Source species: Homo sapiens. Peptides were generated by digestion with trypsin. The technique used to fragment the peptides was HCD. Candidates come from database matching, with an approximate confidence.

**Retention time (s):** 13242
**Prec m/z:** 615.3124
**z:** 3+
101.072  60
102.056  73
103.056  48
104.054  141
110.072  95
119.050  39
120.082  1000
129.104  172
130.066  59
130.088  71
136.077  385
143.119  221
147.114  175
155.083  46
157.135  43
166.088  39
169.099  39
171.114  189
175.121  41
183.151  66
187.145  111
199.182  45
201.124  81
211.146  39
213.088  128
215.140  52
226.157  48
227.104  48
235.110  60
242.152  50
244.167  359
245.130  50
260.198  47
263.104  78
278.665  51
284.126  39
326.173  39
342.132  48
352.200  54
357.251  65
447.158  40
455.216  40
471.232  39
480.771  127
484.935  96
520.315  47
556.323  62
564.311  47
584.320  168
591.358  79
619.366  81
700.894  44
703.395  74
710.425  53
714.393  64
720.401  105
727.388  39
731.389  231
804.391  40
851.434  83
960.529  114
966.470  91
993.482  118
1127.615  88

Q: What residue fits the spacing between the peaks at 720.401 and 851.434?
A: gap=131.033; residue=methionine (M); residue mass=131.040

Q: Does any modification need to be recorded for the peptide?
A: Nope.

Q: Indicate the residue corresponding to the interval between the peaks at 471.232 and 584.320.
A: They sit 113.088 apart, and that matches leucine or isoleucine (L/I) (residue mass 113.084).

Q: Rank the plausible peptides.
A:
1. ERQGLFFDMEAYLPK, 0.99

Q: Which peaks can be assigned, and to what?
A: 101.072 is immonium Q, 102.056 is a1, 104.054 is immonium M, 120.082 is immonium F, 129.104 is y1-H2O, 130.088 is y1-NH3, 136.077 is immonium Y, 143.119 is internal GL-CO, 147.114 is y1, 171.114 is internal GL, 183.151 is internal LP-CO, 211.146 is internal LP, 226.157 is y2-H2O, 235.110 is internal AY, 244.167 is y2, 263.104 is internal FD, 357.251 is y3, 447.158 is internal DMEA, 471.232 is b4, 520.315 is y4, 556.323 is a5, 584.320 is b5, 591.358 is y5, 703.395 is a6, 720.401 is y6, 731.389 is b6, 851.434 is y7, 966.470 is y8, 993.482 is b8

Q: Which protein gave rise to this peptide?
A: Transmembrane protein 120A (TMEM120A, Q9BXJ8), residues 89 to 103.

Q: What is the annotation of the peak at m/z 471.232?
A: m/z 471.232 is b4: the first 4 residues (ERQG), charge 1+.

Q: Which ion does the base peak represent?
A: m/z 120.082 is immonium F: the immonium ion of phenylalanine.